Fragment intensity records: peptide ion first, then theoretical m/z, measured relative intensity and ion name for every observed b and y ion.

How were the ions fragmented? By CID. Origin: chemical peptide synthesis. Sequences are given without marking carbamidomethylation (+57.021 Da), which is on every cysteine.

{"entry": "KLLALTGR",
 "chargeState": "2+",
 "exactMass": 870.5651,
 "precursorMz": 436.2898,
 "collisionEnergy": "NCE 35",
 "msms": [[175.119, 6, "y1"], [232.140, 2, "y2"], [242.186, 9, "b2"], [259.158, 1, "y5^2"], [270.199, 1, "b5^2"], [320.723, 2, "b6^2"], [333.188, 14, "y3"], [349.234, 1, "b7^2"], [355.270, 8, "b3"], [372.242, 1, "y7^2"], [426.307, 8, "b4"], [446.272, 19, "y4"], [517.309, 43, "y5"], [539.392, 6, "b5"], [630.393, 100, "y6"], [640.439, 2, "b6"], [697.461, 3, "b7"], [743.477, 65, "y7"]]}

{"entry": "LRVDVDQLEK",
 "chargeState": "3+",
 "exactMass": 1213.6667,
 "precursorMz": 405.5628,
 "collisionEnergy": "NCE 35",
 "msms": [[147.113, 18, "y1"], [185.134, 2, "b3^2"], [195.123, 1, "y3^2"], [242.648, 17, "b4^2"], [259.153, 15, "y4^2"], [270.192, 14, "b2"], [276.155, 27, "y2"], [292.182, 30, "b5^2"], [316.666, 44, "y5^2"], [349.695, 100, "b6^2"], [366.200, 14, "y6^2"], [369.261, 5, "b3"], [389.239, 57, "y3"], [413.725, 34, "b7^2"], [423.714, 1, "y7^2"], [470.267, 23, "b8^2"], [473.248, 11, "y8^2"], [484.288, 50, "b4"], [517.298, 56, "y4"], [534.788, 34, "b9^2"], [551.299, 4, "y9^2"], [583.356, 41, "b5"], [632.325, 54, "y5"], [698.383, 12, "b6"], [731.393, 3, "y6"], [826.442, 6, "b7"], [846.420, 1, "y7"], [939.526, 1, "b8"], [945.489, 1, "y8"]]}

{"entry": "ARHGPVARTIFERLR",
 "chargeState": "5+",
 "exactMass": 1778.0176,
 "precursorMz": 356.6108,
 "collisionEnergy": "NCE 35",
 "msms": [[122.406, 1, "b3^3"], [144.605, 1, "y2^2"], [175.119, 5, "y1"], [183.106, 16, "b3^2"], [206.787, 1, "b6^3"], [211.617, 12, "b4^2"], [222.656, 6, "y3^2"], [228.146, 6, "b2"], [230.466, 1, "b7^3"], [240.810, 1, "y5^3"], [260.143, 2, "b5^2"], [278.505, 1, "y6^3"], [282.500, 1, "b8^3"], [287.177, 1, "y4^2"], [288.203, 2, "y2"], [309.677, 2, "b6^2"], [312.187, 1, "y7^3"], [316.182, 2, "b9^3"], [345.196, 7, "b7^2"], [360.711, 1, "y5^2"], [364.221, 1, "y8^3"], [365.204, 8, "b3"], [387.900, 23, "y9^3"], [402.900, 1, "b11^3"], [417.253, 3, "y6^2"], [420.923, 78, "y10^3"], [422.226, 9, "b4"], [423.246, 2, "b8^2"], [444.304, 1, "y3"], [445.914, 3, "b12^3"], [453.274, 100, "y11^3"], [467.777, 4, "y7^2"], [472.281, 65, "y12^3"], [473.770, 1, "b9^2"], [497.948, 2, "b13^3"], [517.967, 1, "y13^3"], [530.312, 2, "b10^2"], [570.001, 1, "y14^3"], [573.347, 1, "y4"], [581.346, 1, "y9^2"], [603.846, 1, "b11^2"], [618.347, 1, "b6"], [630.880, 1, "y10^2"], [668.368, 1, "b12^2"], [679.407, 1, "y11^2"], [689.384, 1, "b7"], [720.415, 1, "y5"]]}

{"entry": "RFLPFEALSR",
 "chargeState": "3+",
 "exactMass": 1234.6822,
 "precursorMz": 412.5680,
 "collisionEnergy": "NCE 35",
 "msms": [[175.119, 7, "y1"], [188.121, 2, "y3^2"], [209.134, 1, "b3^2"], [223.640, 8, "y4^2"], [257.660, 40, "b4^2"], [262.151, 31, "y2"], [288.161, 12, "y5^2"], [304.177, 2, "b2"], [331.195, 15, "b5^2"], [361.695, 4, "y6^2"], [375.235, 45, "y3"], [395.716, 100, "b6^2"], [410.222, 1, "y7^2"], [417.261, 24, "b3"], [431.235, 29, "b7^2"], [446.272, 62, "y4"], [514.314, 12, "b4"], [531.293, 9, "b9^2"], [540.298, 3, "y9^2"], [575.315, 27, "y5"], [661.382, 17, "b5"], [722.383, 1, "y6"], [790.425, 12, "b6"], [861.462, 5, "b7"]]}